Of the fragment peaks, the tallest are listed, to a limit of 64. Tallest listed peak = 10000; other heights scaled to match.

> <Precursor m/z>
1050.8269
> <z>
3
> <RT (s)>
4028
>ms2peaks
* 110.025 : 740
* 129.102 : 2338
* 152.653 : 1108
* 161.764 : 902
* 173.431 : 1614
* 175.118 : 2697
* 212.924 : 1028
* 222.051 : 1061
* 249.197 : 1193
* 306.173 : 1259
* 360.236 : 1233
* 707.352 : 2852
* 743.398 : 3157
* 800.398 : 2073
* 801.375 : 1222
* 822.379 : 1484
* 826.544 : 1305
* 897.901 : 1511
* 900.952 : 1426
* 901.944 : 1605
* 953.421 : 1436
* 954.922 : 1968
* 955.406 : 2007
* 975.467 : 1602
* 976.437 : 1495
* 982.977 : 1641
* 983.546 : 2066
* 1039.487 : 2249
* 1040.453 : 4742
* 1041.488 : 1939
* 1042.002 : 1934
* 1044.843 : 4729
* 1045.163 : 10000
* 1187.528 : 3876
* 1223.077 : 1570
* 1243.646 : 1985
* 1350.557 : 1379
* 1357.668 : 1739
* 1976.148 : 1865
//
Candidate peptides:
  RPIIQFVESGDDKNSNYFSMDSMEGKR: 90%
Modifications: none
Chemical formula: C134H208N38O46S2
Error: +1.3 ppm
Cleavages seen: 12 of 26
From protein: Tripartite motif-containing protein 29 (TRIM29, Q14134)
Location: 77-103
Protein's organism: Homo sapiens
Neutral mass: 3149.459 Da
Order taken from the database: R1-D11, S15-N16, S22-E24, G25-K26
Identified fragments: [(1045.163, "prec-NH3³⁺"), (1040.453, "y9"), (1187.528, "y10"), (743.398, "b13²⁺"), (707.352, "y6"), (175.118, "y1"), (800.398, "b14²⁺"), (954.922, "y16²⁺"), (1357.668, "b12"), (822.379, "y7"), (953.421, "y8"), (900.952, "b16²⁺"), (1350.557, "y11"), (360.236, "y3")]

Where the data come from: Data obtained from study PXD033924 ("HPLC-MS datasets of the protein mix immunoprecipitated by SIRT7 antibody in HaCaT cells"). The sample was taken from Homo sapiens. The enzyme used for digestion was trypsin. Spectra from Orbitrap Fusion, fragmentation method HCD.